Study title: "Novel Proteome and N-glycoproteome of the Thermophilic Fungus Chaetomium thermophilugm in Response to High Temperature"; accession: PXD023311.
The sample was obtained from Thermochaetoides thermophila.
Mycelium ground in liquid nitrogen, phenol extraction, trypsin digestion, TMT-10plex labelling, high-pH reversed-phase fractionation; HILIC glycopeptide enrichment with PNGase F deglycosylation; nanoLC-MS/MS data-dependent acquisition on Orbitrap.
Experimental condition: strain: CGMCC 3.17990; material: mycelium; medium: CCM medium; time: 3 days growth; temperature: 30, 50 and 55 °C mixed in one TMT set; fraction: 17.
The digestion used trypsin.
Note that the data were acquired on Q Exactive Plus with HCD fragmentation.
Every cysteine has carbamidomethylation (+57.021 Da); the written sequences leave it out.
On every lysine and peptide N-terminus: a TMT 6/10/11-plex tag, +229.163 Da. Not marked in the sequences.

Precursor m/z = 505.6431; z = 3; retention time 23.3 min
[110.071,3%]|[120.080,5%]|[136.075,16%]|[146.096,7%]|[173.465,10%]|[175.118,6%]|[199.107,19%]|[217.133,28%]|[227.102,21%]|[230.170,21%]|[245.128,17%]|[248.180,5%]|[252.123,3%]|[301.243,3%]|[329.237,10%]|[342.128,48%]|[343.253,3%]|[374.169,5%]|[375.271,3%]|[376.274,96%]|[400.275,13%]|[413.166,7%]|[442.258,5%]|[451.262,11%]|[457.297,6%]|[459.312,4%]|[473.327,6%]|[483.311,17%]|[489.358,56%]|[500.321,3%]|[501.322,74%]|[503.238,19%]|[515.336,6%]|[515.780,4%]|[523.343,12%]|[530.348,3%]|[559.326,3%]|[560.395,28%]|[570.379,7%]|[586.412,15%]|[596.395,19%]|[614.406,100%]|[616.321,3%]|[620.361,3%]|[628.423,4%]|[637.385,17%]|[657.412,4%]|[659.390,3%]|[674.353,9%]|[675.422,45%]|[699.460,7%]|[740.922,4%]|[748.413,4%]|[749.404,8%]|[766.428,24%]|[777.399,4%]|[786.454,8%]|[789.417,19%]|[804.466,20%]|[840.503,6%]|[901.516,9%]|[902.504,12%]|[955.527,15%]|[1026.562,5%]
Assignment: VATLPEDALK (secure)
Modified residues: only the fixed ones
Elemental formula: C63[13C]8H121N13[15N]2O20
Monoisotopic mass: 1513.9121 Da
Error: -3.1 ppm
Explained intensity: 70%
Source protein: Saccharopine dehydrogenase [NAD(+), L-lysine-forming] (CTHT_0060440, G0SF14)
Residues: 382-391
Interpreted peaks: 199.107 -> internal-PE-CO; 227.102 -> internal-PE; 230.170 -> whole tag; 301.243 -> a(1); 329.237 -> b(1); 342.128 -> internal-PED; 376.274 -> y(1); 400.275 -> b(2); 413.166 -> internal-PEDA; 442.258 -> y(6)-H2O++; 451.262 -> y(6)++; 473.327 -> a(3); 483.311 -> b(3)-H2O; 489.358 -> y(2); 501.322 -> b(3); 560.395 -> y(3); 586.412 -> a(4); 596.395 -> b(4)-H2O; 614.406 -> b(4); 657.412 -> y(4)-H2O; 675.422 -> y(4); 786.454 -> y(5)-H2O; 804.466 -> y(5); 840.503 -> b(6); 901.516 -> y(6); 955.527 -> b(7); 1026.562 -> b(8)